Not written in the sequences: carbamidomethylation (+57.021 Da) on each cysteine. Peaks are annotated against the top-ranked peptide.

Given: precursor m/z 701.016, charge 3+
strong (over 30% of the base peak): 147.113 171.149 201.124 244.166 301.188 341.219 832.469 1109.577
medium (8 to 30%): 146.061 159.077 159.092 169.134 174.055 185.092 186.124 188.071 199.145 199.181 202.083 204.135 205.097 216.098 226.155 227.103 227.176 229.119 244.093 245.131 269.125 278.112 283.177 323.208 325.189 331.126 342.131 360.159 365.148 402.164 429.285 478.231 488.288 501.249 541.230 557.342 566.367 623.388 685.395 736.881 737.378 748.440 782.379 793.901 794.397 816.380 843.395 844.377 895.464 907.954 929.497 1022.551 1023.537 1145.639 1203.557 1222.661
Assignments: {"y1": 147.113, "y2": 204.135, "y3": 301.188, "y4": 429.285, "y5": 557.342, "y6": 685.395, "y7": 832.469, "y8": 1022.551, "y9": 1109.577, "y10": 1222.661, "y12^2": 736.881, "y13^2": 793.901, "y15^2": 907.954, "b2": 159.077, "b4": 402.164, "y2-H2O": 186.124, "y3-H2O": 283.177, "b3-H2O": 269.125, "int(SQD)": 331.126, "int(NSY)": 365.148, "int(INSY)": 478.231, "Imm-W": 159.092, "y12^2+i": 737.378, "y13^2+i": 794.397}
First choice: ASQDINSYLSW[Trp->Kynurenin]FQQKPGK
Conf.: fairly high, 90%
PTMs: oxidation to kynurenine on W11; Neutral mass: 2100.026 Da; Residues the ladder does not order: A1-S2, S7-Y8

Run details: The digest was prepared with trypsin. Setup: Q Exactive HF, HCD.